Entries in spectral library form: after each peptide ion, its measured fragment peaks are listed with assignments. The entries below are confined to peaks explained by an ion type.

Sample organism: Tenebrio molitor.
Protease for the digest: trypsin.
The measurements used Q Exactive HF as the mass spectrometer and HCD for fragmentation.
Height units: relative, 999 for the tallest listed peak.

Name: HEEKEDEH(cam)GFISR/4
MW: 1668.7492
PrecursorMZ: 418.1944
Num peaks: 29
110.072 999 imm. H
112.088 71 imm. R-NH3
120.081 216 imm. F
158.093 107 y1-NH3
175.119 360 y1
239.114 126 a2
245.124 167 y2-NH3
249.099 119 b2-H2O
262.151 339 y2
267.110 412 b2
318.142 108 b5-H2O^2+
324.132 168 int EH(cam)
327.149 91 b5^2+
364.485 345 b8^3+
375.235 391 y3
378.142 300 b3-H2O
387.206 297 y6^2+
396.155 182 b3
413.693 106 prec-H2O^4+
413.943 119 prec-NH3^4+
442.723 172 y7-H2O^2+
451.727 201 y7^2+
509.243 433 y8^2+
522.304 225 y4
564.757 208 y9-H2O^2+
573.762 264 y9^2+
574.740 108 b9^2+
579.327 928 y5
773.403 83 y6
Match confidence: 90%

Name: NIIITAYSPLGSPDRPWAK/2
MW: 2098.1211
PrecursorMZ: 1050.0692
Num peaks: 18
129.103 278 y1-H2O
136.076 166 imm. Y
147.113 124 y1
200.139 649 a2
227.175 103 int II
228.134 999 b2
341.218 798 b3
454.306 133 b4
608.379 156 b6-H2O
657.385 268 y5
869.470 191 y7
1013.517 165 y9
1223.655 613 y11
1310.688 444 y12
1473.748 369 y13
1544.787 274 y14
1645.839 442 y15
1758.922 201 y16
Match confidence: 99%